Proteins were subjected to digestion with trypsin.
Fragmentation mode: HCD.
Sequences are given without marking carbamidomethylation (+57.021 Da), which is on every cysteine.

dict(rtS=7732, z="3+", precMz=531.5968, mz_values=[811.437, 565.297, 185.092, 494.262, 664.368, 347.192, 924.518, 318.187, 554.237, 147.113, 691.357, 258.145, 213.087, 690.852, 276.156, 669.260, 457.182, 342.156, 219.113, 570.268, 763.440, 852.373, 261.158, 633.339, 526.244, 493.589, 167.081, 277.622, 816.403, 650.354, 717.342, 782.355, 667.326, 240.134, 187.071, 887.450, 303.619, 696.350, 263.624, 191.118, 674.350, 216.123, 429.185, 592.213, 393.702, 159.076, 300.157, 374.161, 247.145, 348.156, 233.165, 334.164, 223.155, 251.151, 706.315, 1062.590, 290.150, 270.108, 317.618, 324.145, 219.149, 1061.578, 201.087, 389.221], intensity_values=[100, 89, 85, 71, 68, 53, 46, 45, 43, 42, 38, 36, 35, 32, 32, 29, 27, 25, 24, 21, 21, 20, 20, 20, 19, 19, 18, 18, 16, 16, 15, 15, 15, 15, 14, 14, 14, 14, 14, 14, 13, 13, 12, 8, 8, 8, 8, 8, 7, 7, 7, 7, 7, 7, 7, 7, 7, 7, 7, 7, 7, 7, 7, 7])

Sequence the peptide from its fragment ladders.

Precursor record: m/z 531.5968 | charge 3+ | neutral mass 1591.769 Da.

y series, read from the C-terminus, beginning at water plus a proton (19.018):
y1 147.113: +128.095 = K
y2 276.156: +129.043 = E
y3 347.192: +71.036 = A
y4 494.262: +147.070 = F
y5 565.297: +71.035 = A
y6 664.368: +99.071 = V
y7 811.437: +147.069 = F
y8 924.518: +113.081 = L/I
y9 1061.578: +137.060 = H
Final y -> MH+: 531.20 = a gap (residues unknown)

b series from the N-terminal end, starting value H+ (1.007):
b2 213.087: +212.080 = maybe D + P; order not shown
b? 669.260: +456.173 = a gap (residues unknown)
b? 782.355: +113.095 = L/I

Between the cleavages of b 213.087 and y 1061.578, by the precursor mass: 319.12 = a gap (residues unknown)

Putting the steps together: [212.080][319.12]HLFVAFAEK. This is not a full sequence. Mass does not tell L from I, so L stands for either.

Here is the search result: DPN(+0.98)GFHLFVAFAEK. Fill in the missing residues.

212.080 = DP (calculated 212.080)
319.12 = N(+0.98)GF (calculated 319.117)
Peptide mass: 1591.767 Da (calculated).

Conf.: very high
Peak identities: 147.11 [y1]; 185.09 [a2]; 191.12 [int(AF-CO)]; 201.09 [int(AE)]; 213.09 [b2]; 219.11 [int(AF)]; 219.15 [int(FV-CO)]; 223.16 [int(HL-CO)]; 233.17 [int(LF-CO)]; 247.15 [int(FV)]; 251.15 [int(HL)]; 258.15 [y2-H2O]; 261.16 [int(LF)]; 270.11 [int(PN(+0.98)G)]; 276.16 [y2]; 290.15 [int(AFA)]; 342.16 [int(GFH)]; 347.19 [y3]; 348.16 [int(FAE)]; 389.22 [int(VAFA)]; 457.18 [int(N(+0.98)GFH)]; 494.26 [y4]; 554.24 [int(PN(+0.98)GFH)]; 565.30 [y5]; 633.34 [y11++]; 664.37 [y6]; 669.26 [b6]; 690.85 [y12++]; 691.36 [y12++ isotope]; 782.36 [b7]; 811.44 [y7]; 924.52 [y8]; 1061.58 [y9]; 1062.59 [y9 isotope]